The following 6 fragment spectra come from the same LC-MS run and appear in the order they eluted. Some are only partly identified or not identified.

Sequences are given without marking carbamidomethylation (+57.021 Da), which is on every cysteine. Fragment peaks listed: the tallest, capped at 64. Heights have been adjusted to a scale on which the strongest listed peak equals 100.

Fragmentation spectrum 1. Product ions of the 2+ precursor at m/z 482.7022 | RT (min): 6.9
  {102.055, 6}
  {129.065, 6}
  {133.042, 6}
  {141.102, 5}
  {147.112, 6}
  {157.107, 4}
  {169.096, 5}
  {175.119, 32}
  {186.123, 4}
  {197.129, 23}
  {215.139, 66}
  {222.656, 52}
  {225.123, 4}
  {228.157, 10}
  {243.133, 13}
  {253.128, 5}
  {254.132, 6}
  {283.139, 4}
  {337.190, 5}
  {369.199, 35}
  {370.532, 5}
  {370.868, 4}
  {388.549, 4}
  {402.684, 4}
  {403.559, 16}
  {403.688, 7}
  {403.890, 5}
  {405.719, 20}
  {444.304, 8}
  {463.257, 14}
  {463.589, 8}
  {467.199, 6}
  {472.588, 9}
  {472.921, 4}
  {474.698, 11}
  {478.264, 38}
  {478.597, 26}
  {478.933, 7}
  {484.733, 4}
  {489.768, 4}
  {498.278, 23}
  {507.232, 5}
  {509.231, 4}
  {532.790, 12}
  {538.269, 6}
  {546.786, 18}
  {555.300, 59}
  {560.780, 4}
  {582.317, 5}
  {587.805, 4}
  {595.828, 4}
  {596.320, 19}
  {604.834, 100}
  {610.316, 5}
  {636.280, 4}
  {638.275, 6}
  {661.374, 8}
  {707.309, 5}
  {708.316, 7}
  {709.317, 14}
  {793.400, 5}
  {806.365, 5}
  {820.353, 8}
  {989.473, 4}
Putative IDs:
1. CPAEATCR - 90%
Modifications: only the fixed ones | Intensity explained: 8% | Backbone bonds with an ion: 5 of 7 | Order not shown by the fragments: A5-C7
Peak annotations:
mz,ion
102.06,imm E
133.04,a1
157.11,y1-H2O
175.12,y1
402.68,y7++
507.23,y4
636.28,y5
707.31,y6

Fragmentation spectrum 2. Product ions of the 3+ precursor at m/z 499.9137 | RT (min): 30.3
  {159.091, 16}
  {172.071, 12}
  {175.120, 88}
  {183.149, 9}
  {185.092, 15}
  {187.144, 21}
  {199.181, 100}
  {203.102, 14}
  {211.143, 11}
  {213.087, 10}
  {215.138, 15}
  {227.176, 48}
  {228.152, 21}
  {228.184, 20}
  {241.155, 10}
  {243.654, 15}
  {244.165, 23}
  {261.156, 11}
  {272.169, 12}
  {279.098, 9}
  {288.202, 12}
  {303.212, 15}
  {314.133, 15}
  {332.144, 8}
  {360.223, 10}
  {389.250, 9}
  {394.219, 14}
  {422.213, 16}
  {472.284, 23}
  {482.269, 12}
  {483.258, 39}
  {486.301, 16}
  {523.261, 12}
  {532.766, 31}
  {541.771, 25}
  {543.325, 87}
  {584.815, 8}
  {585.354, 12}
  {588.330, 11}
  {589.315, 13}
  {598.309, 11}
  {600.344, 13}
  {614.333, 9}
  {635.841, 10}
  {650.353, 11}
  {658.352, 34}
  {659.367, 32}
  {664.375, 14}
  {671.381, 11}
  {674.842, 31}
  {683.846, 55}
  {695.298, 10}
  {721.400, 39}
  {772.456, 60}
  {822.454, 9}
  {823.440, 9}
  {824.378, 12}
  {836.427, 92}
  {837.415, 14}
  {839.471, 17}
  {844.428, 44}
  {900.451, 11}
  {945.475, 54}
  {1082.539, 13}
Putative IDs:
1. MGNLHTWDGPLTR - 99%
Modifications: none | Intensity explained: 38% | Backbone bonds with an ion: 10 of 12 | Order not shown by the fragments: G2-N3, L11-T12
Peak annotations:
mz,ion
159.09,imm W
175.12,y1
243.65,y4++
272.17,y5++
389.25,y3
422.21,int(GNLH)
486.30,y4
532.77,y9-H2O++
541.77,y9++
543.33,y5
589.32,y10-H2O++
598.31,y10++
658.35,y6
674.84,y12-H2O++
683.85,y12++
844.43,y7
945.48,y8
1082.54,y9

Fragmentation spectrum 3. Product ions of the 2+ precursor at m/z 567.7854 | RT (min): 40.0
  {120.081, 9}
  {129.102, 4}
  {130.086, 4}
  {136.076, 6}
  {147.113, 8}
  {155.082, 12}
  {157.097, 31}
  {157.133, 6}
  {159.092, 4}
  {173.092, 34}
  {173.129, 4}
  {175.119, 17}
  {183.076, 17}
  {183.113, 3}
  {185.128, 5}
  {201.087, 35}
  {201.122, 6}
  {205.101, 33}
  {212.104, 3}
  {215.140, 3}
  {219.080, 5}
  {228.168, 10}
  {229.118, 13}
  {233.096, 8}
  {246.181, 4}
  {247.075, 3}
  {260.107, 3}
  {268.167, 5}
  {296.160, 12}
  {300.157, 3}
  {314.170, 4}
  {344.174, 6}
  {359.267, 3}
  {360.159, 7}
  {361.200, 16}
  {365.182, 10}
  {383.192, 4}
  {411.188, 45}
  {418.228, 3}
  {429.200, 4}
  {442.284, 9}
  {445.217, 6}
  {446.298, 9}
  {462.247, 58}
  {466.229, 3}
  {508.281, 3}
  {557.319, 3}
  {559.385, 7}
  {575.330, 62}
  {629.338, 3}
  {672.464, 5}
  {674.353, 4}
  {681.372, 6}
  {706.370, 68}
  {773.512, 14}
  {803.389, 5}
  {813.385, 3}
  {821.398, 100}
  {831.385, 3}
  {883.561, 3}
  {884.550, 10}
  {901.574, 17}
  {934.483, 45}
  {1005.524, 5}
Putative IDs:
1. EALDMLTWR - 99%
Modifications: none | Intensity explained: 69% | Backbone bonds with an ion: 8 of 8 | Protein: CD109 antigen (CD109, A0A3Q2H3X2) | Taxon: Equus caballus | Order not shown by the fragments: none
Peak annotations:
mz,ion
157.13,int(AL-CO)
159.09,imm W
173.09,a2
175.12,y1
183.08,b2-H2O
185.13,int(AL)
201.09,b2
201.12,int(LD-CO)
215.14,int(LT)
219.08,int(DM-CO)
229.12,int(LD)
247.08,int(DM)
296.16,b3-H2O
300.16,int(ALD)
314.17,b3
344.17,y2-NH3
360.16,int(LDM)
361.20,y2
411.19,b4-H2O
429.20,b4
445.22,y3-NH3
462.25,y3
557.32,y4-H2O
575.33,y4
706.37,y5
803.39,y6-H2O
821.40,y6
934.48,y7
1005.52,y8
Likely co-fragmented peptide: TMQTLLSLVK [z=2] - y1 147.11, b2 233.10, y2 246.18, y3 359.27, y4 446.30, y5 559.39, y6 672.46, y7 773.51, y8 901.57

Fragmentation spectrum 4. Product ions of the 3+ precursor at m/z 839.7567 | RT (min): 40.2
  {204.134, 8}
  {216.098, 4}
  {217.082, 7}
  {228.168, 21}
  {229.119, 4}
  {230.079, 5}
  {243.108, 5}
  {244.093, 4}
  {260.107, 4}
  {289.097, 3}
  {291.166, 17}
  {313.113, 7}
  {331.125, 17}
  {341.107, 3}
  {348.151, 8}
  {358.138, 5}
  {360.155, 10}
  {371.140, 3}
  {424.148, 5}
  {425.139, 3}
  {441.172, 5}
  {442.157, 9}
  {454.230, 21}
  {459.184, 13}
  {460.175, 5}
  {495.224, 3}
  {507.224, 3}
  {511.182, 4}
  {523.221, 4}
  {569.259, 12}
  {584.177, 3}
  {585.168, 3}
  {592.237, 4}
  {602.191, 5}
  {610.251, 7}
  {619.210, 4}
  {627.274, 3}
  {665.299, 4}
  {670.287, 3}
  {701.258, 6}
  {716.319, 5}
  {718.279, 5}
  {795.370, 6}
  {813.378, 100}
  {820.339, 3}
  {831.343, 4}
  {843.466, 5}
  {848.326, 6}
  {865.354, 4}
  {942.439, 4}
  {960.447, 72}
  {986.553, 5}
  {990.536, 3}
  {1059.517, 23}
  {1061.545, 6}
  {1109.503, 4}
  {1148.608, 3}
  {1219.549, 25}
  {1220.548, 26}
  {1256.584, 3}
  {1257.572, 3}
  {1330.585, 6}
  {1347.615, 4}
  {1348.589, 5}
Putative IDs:
1. VANILHDDCAFLSAFGAVSKPER - 60%
Peak annotations:
mz,ion
843.47,y8
990.54,y9
1109.50,b10
1148.61,y11
1256.58,b11

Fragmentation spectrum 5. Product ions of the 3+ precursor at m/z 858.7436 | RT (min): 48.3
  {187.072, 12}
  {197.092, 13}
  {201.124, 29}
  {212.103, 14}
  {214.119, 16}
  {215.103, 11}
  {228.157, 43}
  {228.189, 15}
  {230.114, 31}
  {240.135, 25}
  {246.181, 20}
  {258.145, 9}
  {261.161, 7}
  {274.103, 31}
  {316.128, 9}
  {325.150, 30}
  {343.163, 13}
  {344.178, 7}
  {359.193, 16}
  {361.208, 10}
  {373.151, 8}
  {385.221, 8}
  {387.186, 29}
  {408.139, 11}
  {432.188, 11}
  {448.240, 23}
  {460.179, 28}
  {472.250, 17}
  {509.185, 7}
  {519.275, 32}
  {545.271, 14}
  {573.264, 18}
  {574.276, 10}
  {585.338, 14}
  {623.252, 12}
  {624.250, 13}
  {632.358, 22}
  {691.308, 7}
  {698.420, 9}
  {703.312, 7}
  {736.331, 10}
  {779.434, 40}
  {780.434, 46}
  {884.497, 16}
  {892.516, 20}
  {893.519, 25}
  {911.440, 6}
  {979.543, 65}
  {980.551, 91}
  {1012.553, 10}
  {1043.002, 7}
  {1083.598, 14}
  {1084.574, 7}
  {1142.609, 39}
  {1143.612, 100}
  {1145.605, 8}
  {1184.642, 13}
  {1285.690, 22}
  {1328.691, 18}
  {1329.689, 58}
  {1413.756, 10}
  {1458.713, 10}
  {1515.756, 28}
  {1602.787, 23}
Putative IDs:
1. [Acetyl]-ATQFTYEDYQTTAQWLLSHTK - 99%
Modifications: acetylation on the N-terminus | Intensity explained: 17% | Backbone bonds with an ion: 13 of 20 | Protein: Purine nucleoside phosphorylase (LOC100072592, F6XLG0) | Taxon: Equus caballus | Order not shown by the fragments: A1-T2, T5-Y9, H19-K21
Peak annotations:
mz,ion
197.09,b2-H2O
215.10,b2
325.15,b3-H2O
343.16,b3
385.22,y3
472.25,y4
573.26,b5-H2O
585.34,y5
698.42,y6
736.33,b6-H2O
884.50,y7
1012.55,y8
1043.00,y17++
1083.60,y9
1184.64,y10
1285.69,y11
1413.76,y12
Likely co-fragmented peptide: ISGEWYSIFLASDVK [z=2] - b2 201.12, y2 246.18, b3 258.15, y3 361.21, b4 387.19, y4 448.24, y5 519.28, y6 632.36, y7 779.43, y8 892.52, y9 979.54, y10 1142.61, y11 1328.69

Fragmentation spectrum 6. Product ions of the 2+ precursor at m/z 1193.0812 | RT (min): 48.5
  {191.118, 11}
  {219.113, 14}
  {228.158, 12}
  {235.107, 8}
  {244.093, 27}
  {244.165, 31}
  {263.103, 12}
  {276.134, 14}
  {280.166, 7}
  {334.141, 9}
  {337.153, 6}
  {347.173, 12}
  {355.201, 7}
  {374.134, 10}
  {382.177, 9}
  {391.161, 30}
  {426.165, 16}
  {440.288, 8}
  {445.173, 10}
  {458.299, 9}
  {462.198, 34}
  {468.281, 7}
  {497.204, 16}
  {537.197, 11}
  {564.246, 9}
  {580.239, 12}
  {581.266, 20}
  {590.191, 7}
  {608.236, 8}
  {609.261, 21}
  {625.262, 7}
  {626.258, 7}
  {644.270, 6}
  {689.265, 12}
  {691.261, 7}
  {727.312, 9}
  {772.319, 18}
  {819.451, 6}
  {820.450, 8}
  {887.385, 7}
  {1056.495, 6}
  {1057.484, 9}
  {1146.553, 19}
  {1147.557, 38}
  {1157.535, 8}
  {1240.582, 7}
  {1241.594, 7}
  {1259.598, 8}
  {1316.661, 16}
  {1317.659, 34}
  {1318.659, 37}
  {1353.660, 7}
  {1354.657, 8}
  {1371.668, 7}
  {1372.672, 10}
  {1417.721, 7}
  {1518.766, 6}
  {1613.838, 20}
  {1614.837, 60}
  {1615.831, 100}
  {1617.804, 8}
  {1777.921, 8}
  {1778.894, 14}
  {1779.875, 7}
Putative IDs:
1. AFQDFYPTVGLPDDMMVTLPK - 99%
Modifications: none | Intensity explained: 36% | Backbone bonds with an ion: 10 of 20 | Protein: Lipocalin 15 (LCN15, A0A9L0RF79) | Taxon: Equus caballus | Order not shown by the fragments: A1-F2, P7-V9, G10-L11, P12-D14, M15-V17, T18-L19, P20-K21
Peak annotations:
mz,ion
191.12,a2
219.11,b2
244.17,y2
347.17,b3
391.16,int(FQD)
426.17,int(DFY)
440.29,y4-H2O
445.17,b4-NH3
458.30,y4
462.20,b4
468.28,int(PTVGL)
590.19,int(PDDMM)
609.26,b5
689.27,int(PDDMMV)
772.32,b6
819.45,y7
1146.55,y10
1316.66,y12
1318.66,b12-H2O
1613.84,y15

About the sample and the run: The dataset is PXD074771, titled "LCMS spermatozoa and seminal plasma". Taxon: Equus caballus. Paired proteomic comparison of seminal plasma and spermatozoa fractions obtained from the same ejaculates of adult stallions. The aim is to compare abundance-based functional specialization between the two semen compartments. Sample details: material: seminal plasma. Enzyme used for proteolysis: trypsin. The spectra come from Q Exactive HF, and fragmentation was by HCD.